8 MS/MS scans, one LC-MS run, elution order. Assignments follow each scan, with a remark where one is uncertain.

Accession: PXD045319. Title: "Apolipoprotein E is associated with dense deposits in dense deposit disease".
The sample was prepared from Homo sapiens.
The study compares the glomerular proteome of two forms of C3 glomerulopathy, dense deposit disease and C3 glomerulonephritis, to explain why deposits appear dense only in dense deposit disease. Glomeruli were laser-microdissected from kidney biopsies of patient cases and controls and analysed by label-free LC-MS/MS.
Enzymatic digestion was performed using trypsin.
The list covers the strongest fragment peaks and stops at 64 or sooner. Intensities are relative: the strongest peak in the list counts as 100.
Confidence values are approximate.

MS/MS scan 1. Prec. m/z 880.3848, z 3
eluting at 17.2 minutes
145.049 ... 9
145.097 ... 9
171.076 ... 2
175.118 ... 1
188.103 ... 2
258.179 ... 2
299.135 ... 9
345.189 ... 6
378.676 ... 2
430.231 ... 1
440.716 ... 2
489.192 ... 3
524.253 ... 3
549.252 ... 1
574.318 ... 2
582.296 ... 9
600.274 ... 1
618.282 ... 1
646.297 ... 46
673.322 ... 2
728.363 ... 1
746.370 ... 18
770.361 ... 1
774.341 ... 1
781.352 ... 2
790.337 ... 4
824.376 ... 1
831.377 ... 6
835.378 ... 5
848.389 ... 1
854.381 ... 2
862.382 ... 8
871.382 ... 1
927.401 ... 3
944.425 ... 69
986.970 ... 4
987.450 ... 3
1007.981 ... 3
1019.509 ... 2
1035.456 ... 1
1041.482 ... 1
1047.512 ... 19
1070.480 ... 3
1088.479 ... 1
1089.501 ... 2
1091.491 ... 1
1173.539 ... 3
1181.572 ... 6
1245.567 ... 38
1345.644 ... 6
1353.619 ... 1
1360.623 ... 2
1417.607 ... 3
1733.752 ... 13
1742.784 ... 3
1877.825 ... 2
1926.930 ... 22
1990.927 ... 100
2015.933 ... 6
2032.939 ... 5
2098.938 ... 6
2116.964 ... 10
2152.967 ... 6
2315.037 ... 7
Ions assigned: nothing assigned
Candidate sequences: unidentified
Observed mass: 2638.133 Da

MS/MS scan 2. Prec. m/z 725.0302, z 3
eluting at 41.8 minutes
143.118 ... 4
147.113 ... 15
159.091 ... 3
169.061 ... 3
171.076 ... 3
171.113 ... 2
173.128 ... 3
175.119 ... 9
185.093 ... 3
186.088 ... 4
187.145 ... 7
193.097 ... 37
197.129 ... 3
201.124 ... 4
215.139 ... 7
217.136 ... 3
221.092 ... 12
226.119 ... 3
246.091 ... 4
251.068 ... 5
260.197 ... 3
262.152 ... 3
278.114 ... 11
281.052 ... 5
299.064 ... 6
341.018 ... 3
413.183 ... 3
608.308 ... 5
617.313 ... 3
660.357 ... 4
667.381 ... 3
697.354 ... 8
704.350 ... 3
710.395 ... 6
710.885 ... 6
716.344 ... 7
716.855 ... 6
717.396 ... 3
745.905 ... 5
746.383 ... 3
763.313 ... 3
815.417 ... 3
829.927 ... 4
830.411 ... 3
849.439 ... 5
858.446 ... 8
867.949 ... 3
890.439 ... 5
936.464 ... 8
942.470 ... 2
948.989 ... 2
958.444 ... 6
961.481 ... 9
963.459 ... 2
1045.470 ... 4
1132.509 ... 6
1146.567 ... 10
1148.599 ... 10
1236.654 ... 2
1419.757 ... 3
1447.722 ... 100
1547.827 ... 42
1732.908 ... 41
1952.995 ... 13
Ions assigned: nothing assigned
Candidate sequences: not identified
Observed mass: 2172.069 Da

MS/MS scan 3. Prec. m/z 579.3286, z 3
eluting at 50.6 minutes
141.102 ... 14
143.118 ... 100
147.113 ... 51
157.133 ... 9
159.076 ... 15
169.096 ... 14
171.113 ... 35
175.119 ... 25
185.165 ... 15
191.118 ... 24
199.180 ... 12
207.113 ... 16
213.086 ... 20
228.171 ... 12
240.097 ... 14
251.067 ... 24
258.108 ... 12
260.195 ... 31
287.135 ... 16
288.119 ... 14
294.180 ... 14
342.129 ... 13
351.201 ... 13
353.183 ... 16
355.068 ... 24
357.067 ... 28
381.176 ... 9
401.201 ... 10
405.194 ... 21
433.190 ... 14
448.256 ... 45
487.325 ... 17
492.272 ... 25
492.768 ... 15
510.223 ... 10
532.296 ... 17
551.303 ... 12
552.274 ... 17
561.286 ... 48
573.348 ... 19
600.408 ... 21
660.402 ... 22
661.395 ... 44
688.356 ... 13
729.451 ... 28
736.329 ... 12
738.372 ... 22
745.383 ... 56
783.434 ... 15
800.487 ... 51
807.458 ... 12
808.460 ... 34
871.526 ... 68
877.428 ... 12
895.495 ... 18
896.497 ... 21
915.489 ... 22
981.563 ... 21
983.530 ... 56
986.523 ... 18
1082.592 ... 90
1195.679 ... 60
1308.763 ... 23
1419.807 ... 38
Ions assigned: 147.113 = y1+ | 983.530 = y9+ | 492.272 = y9++ | 1082.592 = y10+ | 1195.679 = y11+ | 1308.763 = y12+ | 783.434 = y14++ | 171.113 = b2+ | 1419.807 = y13-NH3+ | 143.118 = a2+
Candidate sequences:
1. GLEQLLVGGSHLK[Methyl]ENK (doubtful, 25%)
2. GLEQLLVGGSHLKENK[Methyl] (doubtful, 5%)
Localization is not certain.
Observed mass: 1734.964 Da

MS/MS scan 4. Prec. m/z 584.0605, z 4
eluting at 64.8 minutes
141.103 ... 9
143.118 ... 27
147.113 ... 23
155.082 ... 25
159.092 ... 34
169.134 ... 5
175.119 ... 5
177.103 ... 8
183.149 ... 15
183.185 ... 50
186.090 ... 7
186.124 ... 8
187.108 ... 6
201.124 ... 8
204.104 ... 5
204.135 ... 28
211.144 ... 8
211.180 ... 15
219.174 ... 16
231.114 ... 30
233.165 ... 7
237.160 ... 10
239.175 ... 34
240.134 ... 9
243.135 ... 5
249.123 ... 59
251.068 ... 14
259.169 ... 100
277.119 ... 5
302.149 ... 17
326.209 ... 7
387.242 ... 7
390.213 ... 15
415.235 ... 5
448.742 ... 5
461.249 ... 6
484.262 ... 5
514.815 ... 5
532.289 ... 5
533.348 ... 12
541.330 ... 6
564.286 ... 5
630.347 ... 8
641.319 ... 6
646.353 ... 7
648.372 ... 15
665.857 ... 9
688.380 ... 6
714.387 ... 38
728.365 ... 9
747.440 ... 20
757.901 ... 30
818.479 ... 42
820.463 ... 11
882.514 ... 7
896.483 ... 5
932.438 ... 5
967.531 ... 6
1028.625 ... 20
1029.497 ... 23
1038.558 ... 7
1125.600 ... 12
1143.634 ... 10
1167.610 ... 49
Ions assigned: 147.113 = y1+ | 533.348 = y4+ | 648.372 = y5+ | 747.440 = y6+ | 818.479 = y7+ | 1028.625 = y9+ | 514.815 = y9++ | 1143.634 = y10+ | 277.119 = b2+ | 249.123 = a2+ | 302.149 = internal FPG | 387.242 = internal K[Methyl]IM | 415.235 = internal PGFL
Candidate sequences:
1. EFPGFLENQKDPLAVDK[Methyl]IMK (doubtful, 30%)
Observed mass: 2332.213 Da

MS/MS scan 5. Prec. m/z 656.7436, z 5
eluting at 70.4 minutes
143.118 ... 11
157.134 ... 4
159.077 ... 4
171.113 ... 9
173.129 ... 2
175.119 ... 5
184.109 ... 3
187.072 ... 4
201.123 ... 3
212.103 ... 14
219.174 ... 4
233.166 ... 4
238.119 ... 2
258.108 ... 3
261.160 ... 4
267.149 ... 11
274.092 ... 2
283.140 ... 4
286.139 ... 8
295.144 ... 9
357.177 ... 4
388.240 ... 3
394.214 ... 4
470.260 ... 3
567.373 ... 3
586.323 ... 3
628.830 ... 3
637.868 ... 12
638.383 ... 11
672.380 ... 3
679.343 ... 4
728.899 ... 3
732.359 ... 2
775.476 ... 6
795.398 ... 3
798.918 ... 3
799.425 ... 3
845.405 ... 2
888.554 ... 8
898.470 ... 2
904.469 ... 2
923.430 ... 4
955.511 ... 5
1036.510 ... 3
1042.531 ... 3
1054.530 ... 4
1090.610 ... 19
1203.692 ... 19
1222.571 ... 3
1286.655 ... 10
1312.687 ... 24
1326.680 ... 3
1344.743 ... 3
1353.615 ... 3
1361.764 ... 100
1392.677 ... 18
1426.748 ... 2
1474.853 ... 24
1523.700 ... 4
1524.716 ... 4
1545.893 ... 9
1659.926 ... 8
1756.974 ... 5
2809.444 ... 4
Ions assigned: 175.119 = y1+ | 567.373 = y4+ | 775.476 = y6+ | 388.240 = y6++ | 888.554 = y7+ | 1090.610 = y9+ | 1203.692 = y10+ | 637.868 = y11++ | 1361.764 = y12+ | 1474.853 = y13+ | 1545.893 = y14+ | 1659.926 = y15+ | 1756.974 = y16+ | 171.113 = b2+ | 286.139 = b3+ | 357.177 = b4+ | 470.260 = b5+ | 1392.677 = b14+ | 1523.700 = b15+ | 1344.743 = y12-NH3+ | 672.380 = y12-H2O++ | 143.118 = a2+ | 159.077 = internal SA | 173.129 = internal LS-CO | 184.109 = internal PN-CO | 187.072 = internal AD | 201.123 = internal LS | 212.103 = internal PN | 258.108 = internal ADA | 283.140 = internal PNA | 1524.716 = b15+ 13C
Candidate sequences:
1. VADALTNAVAHVDDMPNALSALSDLHAHK[Methyl]LR (fairly confident, 85%)
Observed mass: 3278.682 Da | Residues whose order the peaks leave open: V1-A2, T6-D14, S23-D24, H26-A27, H28-L30

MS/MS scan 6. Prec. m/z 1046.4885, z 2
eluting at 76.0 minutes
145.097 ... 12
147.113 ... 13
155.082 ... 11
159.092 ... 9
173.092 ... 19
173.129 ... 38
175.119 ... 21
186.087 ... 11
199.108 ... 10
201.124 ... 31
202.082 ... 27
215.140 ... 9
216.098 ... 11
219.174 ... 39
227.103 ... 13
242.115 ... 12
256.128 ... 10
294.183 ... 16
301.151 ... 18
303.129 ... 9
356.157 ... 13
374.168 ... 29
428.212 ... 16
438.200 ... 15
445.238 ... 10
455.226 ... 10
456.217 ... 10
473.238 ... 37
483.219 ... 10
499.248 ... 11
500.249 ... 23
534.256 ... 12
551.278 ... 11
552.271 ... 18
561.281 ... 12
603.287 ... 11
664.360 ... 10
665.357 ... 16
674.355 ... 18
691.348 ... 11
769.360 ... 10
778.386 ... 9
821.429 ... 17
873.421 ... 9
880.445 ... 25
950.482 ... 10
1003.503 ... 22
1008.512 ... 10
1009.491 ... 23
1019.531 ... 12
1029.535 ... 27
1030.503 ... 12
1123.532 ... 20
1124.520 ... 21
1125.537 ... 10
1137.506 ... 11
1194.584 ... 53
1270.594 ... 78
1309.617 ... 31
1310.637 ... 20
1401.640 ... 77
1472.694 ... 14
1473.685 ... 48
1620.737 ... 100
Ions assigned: 147.113 = y1+ | 294.183 = y2+ | 552.271 = y4+ | 665.357 = y5+ | 880.445 = y7+ | 1008.512 = y8+ | 1123.532 = y9+ | 1270.594 = y10+ | 1401.640 = y11+ | 1472.694 = y12+ | 173.092 = b2+ | 374.168 = b4+ | 473.238 = b5+ | 691.348 = b7+ | 534.256 = y4-H2O+ | 155.082 = b2-H2O+ | 242.115 = b3-H2O+ | 356.157 = b4-H2O+ | 455.226 = b5-H2O+ | 456.217 = b5-NH3+ | 603.287 = b6-NH3+ | 145.097 = a2+ | 301.151 = internal SNV | 303.129 = internal TSN
Candidate sequences:
1. ATSNVFAMFDQSQIQ[Deamidated]EFK (fairly confident, 90%)
2. ATSNVFAMFDQSQ[Deamidated]IQEFK (doubtful, 5%)
Localization is not certain.
Observed mass: 2090.962 Da | Residues whose order the peaks leave open: A1-T2, S3-N4, S12-Q13, Q15-E16

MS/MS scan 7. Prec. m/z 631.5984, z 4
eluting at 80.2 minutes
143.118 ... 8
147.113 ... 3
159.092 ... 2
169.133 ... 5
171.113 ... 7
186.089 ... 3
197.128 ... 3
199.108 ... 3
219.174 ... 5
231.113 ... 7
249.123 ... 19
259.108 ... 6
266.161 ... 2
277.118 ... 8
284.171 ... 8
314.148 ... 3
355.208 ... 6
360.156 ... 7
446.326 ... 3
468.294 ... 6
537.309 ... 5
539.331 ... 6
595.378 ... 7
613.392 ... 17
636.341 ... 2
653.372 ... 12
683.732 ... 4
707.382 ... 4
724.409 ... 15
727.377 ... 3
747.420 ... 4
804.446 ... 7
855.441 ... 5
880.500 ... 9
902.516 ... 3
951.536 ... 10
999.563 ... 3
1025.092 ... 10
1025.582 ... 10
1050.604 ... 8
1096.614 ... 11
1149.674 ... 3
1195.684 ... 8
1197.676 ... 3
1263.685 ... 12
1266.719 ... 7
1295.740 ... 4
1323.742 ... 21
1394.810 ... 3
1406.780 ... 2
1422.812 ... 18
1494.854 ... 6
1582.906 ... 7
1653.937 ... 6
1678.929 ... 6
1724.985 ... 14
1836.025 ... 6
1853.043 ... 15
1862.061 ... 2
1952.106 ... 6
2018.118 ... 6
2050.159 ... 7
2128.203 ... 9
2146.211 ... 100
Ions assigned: 147.113 = y1+ | 284.171 = y2+ | 355.208 = y3+ | 468.294 = y4+ | 539.331 = y5+ | 653.372 = y6+ | 724.409 = y7+ | 880.500 = y9+ | 951.536 = y10+ | 1050.604 = y11+ | 1149.674 = y12+ | 1582.906 = y15+ | 1653.937 = y16+ | 1724.985 = y17+ | 1853.043 = y18+ | 1952.106 = y19+ | 1025.092 = y20++ | 683.732 = y20+++ | 2146.211 = y21+ | 537.309 = y21++++ | 1197.676 = y23++ | 277.118 = b2+ | 266.161 = y2-H2O+ | 636.341 = y6-NH3+ | 707.382 = y7-NH3+ | 1836.025 = y18-NH3+ | 259.108 = b2-H2O+ | 360.156 = b3-H2O+ | 249.123 = a2+ | 143.118 = internal VA-CO | 169.133 = internal PV-CO | 171.113 = internal VA | 186.089 = internal AN | 197.128 = internal PV | 199.108 = internal TP
Candidate sequences:
1. EFTPPVQAAYQK[Methyl]VVAGVANALAHK (fairly confident, 85%)
Observed mass: 2522.364 Da | Residues whose order the peaks leave open: Y10-K12, G16-V17

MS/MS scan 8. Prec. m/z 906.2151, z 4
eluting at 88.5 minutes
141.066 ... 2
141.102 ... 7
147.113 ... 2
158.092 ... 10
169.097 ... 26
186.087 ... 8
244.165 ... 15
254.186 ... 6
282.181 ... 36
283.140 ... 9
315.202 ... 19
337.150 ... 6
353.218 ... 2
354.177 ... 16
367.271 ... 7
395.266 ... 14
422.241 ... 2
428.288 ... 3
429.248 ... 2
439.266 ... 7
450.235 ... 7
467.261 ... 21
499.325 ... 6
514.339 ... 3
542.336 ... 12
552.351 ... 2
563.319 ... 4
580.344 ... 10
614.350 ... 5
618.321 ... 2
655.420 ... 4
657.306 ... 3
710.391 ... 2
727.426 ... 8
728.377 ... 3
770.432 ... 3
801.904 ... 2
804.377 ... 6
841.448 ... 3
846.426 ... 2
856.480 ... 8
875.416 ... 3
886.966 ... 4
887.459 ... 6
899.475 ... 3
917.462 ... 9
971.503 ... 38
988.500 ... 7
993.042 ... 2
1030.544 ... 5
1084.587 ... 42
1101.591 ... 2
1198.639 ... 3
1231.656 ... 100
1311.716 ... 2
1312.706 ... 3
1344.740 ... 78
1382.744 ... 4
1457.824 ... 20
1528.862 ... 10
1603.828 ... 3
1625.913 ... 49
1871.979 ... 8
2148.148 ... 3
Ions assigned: 1312.706 = y11+ | 728.377 = y12++ | 801.904 = y13++ | 886.966 = y15++ | 1871.979 = y16+ | 993.042 = y17++ | 2148.148 = y18+ | 618.321 = b6+ | 158.092 = y1-NH3+ | 1101.591 = y19-NH3++ | 841.448 = b9-H2O+
Candidate sequences:
1. FQSAAIGALQEASEAYLVGLFE[Methyl]DTNLC[Carbamidomethyl]AIHAK[Methyl]R (doubtful, 30%)
2. FQSAAIGALQEASEAYLVGLFED[Methyl]TNLC[Carbamidomethyl]AIHAK[Methyl]R (doubtful, 5%)
Localization is not certain.
Observed mass: 3620.831 Da